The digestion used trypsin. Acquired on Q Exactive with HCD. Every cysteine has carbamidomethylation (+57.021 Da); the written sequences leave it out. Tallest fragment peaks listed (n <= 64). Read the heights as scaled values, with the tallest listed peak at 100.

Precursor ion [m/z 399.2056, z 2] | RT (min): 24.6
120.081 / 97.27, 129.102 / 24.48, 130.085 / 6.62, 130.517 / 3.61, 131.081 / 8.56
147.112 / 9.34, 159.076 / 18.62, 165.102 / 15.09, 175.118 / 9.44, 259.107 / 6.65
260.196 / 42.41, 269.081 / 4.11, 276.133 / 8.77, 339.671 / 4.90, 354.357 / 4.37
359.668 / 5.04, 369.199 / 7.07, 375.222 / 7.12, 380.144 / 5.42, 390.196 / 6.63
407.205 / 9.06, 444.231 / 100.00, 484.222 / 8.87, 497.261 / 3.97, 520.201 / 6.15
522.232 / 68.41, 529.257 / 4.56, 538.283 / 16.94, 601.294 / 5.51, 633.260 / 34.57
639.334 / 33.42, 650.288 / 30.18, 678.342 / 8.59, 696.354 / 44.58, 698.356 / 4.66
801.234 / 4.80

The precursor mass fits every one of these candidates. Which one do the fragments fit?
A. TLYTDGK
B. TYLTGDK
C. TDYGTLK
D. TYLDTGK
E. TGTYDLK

Answer: E, TGTYDLK.

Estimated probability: 99%
Fragment matches:
| m/z | ion |
|---|---|
| 129.102 | y1-H2O |
| 130.085 | y1-NH3 |
| 131.081 | a2 |
| 147.112 | y1 |
| 159.076 | b2 |
| 260.196 | y2 |
| 339.671 | y6-H2O 2+ |
| 375.222 | y3 |
| 380.144 | int TYD |
| 390.196 | p-H2O 2+ |
| 520.201 | b5-H2O |
| 538.283 | y4 |
| 639.334 | y5 |
| 678.342 | y6-H2O |
| 696.354 | y6 |